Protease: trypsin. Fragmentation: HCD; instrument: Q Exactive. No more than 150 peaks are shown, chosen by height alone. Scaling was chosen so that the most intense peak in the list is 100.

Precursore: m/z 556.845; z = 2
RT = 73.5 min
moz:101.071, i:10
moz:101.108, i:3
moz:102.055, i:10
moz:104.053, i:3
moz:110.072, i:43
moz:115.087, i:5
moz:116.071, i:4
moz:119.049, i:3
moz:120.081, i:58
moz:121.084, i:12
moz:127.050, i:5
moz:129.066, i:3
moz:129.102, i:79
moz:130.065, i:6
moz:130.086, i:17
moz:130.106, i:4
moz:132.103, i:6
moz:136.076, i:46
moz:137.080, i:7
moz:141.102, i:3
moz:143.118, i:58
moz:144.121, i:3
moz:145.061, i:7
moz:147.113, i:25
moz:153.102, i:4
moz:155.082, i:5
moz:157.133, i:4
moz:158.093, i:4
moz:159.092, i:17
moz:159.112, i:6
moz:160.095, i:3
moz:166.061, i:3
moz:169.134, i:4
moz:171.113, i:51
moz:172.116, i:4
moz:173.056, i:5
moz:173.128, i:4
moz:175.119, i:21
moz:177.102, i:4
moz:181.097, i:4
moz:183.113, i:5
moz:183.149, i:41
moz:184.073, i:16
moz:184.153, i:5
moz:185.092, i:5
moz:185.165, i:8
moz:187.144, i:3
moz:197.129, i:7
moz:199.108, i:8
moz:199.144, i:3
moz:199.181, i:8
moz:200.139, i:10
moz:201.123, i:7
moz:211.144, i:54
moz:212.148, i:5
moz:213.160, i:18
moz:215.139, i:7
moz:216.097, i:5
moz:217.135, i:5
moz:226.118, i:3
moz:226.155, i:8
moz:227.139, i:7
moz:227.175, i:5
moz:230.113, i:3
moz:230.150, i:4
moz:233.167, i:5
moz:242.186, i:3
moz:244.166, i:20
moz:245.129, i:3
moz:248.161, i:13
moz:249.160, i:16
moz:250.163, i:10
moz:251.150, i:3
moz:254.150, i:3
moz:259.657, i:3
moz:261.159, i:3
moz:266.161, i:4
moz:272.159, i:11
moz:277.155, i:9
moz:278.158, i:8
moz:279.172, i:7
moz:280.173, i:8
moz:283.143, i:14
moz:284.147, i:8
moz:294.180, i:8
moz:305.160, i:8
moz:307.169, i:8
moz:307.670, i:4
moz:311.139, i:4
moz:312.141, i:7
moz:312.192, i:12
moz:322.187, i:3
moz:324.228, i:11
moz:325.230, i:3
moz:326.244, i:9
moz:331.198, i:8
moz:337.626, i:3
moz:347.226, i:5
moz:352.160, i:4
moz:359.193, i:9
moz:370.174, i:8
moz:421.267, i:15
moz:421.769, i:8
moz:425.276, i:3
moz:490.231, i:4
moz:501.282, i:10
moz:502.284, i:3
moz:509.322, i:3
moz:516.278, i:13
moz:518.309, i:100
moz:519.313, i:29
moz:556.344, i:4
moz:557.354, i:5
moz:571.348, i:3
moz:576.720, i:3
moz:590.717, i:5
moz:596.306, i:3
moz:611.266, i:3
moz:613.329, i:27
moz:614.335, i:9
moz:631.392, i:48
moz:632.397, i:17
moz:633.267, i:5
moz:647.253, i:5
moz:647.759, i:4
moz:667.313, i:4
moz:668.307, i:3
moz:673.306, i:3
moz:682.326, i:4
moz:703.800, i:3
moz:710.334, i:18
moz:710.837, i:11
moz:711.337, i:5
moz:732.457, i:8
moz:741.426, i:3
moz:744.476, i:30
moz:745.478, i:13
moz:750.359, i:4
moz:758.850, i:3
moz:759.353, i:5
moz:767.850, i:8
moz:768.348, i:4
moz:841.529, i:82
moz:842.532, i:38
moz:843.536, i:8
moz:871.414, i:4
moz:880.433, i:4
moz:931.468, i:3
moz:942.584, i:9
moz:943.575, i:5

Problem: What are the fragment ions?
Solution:
mz,ion
518.309,y4
841.529,y7
120.081,F immonium
143.118,a2
171.113,b2
631.392,y5
842.532,y7 isotope
744.476,y6
519.313,y4 isotope
175.119,y1
244.166,a3
632.397,y5 isotope
421.267,y7^2
745.478,y6 isotope
121.084,F immonium isotope
312.192,int ITP
324.228,int PLL
272.159,b3
501.282,y4-NH3
942.584,y8
843.536,y7 2nd isotope
421.769,y7^2 isotope
294.180,int ITP-H2O
305.160,y2-NH3
172.116,b2 isotope
153.102,b2-H2O
158.093,y1-NH3
502.284,y4-NH3 isotope
325.230,int PLL isotope
144.121,a2 isotope
322.187,y2
425.276,int ITPL
254.150,b3-H2O

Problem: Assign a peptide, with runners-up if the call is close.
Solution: GITPLLPVFR
Confidence: 0.99

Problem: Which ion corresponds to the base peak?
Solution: m/z 518.309 corresponds to y4, i.e. the last 4 residues (PVFR), charge 1+.

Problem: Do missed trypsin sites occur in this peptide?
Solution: No missed cleavages.